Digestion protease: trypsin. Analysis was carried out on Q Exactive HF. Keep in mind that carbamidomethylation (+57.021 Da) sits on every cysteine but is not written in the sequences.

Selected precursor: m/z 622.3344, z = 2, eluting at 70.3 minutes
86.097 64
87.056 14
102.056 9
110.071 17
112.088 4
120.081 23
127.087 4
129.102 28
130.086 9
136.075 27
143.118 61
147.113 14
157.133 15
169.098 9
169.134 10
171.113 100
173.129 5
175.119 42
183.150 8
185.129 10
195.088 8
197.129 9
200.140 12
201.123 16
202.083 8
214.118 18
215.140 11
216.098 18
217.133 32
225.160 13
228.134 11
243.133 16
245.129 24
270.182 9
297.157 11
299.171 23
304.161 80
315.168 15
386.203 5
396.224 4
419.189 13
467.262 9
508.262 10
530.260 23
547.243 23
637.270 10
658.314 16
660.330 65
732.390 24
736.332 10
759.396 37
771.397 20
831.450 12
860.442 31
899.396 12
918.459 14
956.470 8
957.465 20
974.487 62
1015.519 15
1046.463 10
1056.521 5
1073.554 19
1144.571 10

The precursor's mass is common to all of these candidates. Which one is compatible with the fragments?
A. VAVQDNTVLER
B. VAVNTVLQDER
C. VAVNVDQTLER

Answer: B, VAVNTVLQDER. b and y ions matched: 6 for A, 11 for B and 7 for C.

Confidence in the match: 99%
What each peak is: 171.113 b2, 304.161 y2, 660.330 y5, 86.097 immonium L/I, 974.487 y8, 143.118 a2, 175.119 y1, 759.396 y6, 860.442 y7, 547.243 y4, 957.465 y8-NH3, 1073.554 y9, 214.118 VN internal, 216.098 NT internal, 201.123 TV internal, 315.168 VNT internal, 87.056 immonium N, 419.189 y3, 297.157 VNT-H2O internal, 467.262 b5-H2O, 270.182 b3, 102.056 immonium E, 956.470 y8-H2O, 173.129 TV-CO internal, 1056.521 y9-NH3, 386.203 AVNT internal, 112.088 immonium R-NH3